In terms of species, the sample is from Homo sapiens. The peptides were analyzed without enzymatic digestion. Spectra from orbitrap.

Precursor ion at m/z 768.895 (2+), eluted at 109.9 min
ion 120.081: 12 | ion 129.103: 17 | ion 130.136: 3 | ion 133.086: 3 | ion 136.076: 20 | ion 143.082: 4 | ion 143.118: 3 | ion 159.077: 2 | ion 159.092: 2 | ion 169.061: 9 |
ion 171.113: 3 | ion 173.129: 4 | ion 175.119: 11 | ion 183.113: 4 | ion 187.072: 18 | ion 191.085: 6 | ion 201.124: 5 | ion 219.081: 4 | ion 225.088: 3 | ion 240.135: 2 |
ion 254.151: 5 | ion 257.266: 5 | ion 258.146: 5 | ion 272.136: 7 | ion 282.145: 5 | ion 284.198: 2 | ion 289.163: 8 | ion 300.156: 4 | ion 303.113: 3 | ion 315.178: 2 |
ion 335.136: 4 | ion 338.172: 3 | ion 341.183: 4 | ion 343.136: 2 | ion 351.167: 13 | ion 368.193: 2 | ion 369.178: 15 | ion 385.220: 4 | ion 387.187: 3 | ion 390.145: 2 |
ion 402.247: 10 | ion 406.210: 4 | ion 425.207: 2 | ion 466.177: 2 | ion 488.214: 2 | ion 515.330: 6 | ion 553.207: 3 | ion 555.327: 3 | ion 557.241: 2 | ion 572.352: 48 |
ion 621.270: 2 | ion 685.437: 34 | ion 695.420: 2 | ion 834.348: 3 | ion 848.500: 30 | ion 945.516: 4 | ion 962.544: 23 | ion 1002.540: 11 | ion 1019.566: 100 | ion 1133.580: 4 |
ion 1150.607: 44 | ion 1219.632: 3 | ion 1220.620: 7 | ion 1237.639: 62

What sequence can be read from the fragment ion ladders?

For precursor m/z 768.895 and charge 2+: neutral mass 1535.775 Da.

y series read C-terminus first; origin at water plus a proton (19.018):
y1 175.119: +156.101 = R
y2 289.163: +114.044 = N
y3 402.247: +113.084 = L/I
y4 515.330: +113.083 = L/I
y5 572.352: +57.022 = G
y6 685.437: +113.085 = L/I
y7 848.500: +163.063 = Y
y8 962.544: +114.044 = N
y9 1019.566: +57.022 = G
y10 1150.607: +131.041 = M
y11 1237.639: +87.032 = S
From the last y ion up to MH+: 299.14 = a mass that would fit L/I + W

b series read N-terminus first; origin at a proton (1.007):
b? 187.072: +186.065 = a mass that would fit W, or A + D, or E + G
b? 300.156: +113.084 = L/I
b? 387.187: +87.031 = S

Partial sequence: <186.065>LSMGNYLGLLNR. L = Leu or Ile.

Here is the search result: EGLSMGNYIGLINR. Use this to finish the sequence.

186.065 Da is EG, whose residues add up to 186.064.
Its calculated mass is 1535.777 Da, and the precursor gives 1535.775.

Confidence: very high
Explained peaks: 136.08 Y immonium | 143.12 int. GL-CO | 159.08 a2 | 169.06 b2-H2O | 171.11 int. GL | 173.13 int. LS-CO | 175.12 y1 | 183.11 int. LS-H2O | 187.07 b2 | 191.09 int. SM-CO | 201.12 int. LS | 219.08 int. SM | 240.14 int. GLS-H2O | 258.15 int. GLS | 272.14 y2-NH3 | 282.15 b3-H2O | 284.20 int. IGL | 289.16 y2 | 300.16 b3 | 303.11 int. MGN | 335.14 int. GNY | 369.18 b4-H2O | 385.22 y3-NH3 | 387.19 b4 | 390.15 int. SMGN | 402.25 y3 | 466.18 int. MGNY | 515.33 y4 | 555.33 y5-NH3 | 557.24 b6-H2O | 572.35 y5 | 685.44 y6 | 834.35 b8-H2O | 848.50 y7 | 945.52 y8-NH3 | 962.54 y8 | 1002.54 y9-NH3 | 1019.57 y9 | 1133.58 y10-NH3 | 1150.61 y10 | 1219.63 y11-H2O | 1220.62 y11-NH3 | 1237.64 y11